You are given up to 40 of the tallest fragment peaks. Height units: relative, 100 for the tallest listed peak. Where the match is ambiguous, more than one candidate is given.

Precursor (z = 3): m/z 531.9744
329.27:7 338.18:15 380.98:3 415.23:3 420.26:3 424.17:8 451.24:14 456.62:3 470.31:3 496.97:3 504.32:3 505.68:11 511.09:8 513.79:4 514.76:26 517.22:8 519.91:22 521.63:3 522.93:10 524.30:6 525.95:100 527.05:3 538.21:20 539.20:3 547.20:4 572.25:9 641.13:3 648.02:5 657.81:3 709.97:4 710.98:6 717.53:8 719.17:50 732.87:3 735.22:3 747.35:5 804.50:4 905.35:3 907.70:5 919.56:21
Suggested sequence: (tmtpro)-IETVGDHSK(tmtpro), high
Theoretical neutral mass: 1592.9019 Da; Error: -0.3 ppm; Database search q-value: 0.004; Measured neutral mass: 1592.901 Da; Order not fixed by the main ion series: I1-E2, T3-V4
Annotated peaks: 451.24 y1+; 538.21 y2+; 338.18 y3++; 424.17 y5++; 524.30 y7++; 547.20 b2+; 747.35 b4+; 804.50 b5+; 919.56 b6+; 572.25 b8++; 519.91 b7-H2O++; 525.95 precursor-H2O+++; 539.20 y2+ isotope

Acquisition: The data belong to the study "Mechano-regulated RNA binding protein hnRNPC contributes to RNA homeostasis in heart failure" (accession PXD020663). Species sampled: Homo sapiens. Proteins were proteolysed with trypsin. MS/MS on Orbitrap Fusion Lumos, fragmentation by CID. Fragment m/z values are accurate only to about 0.5.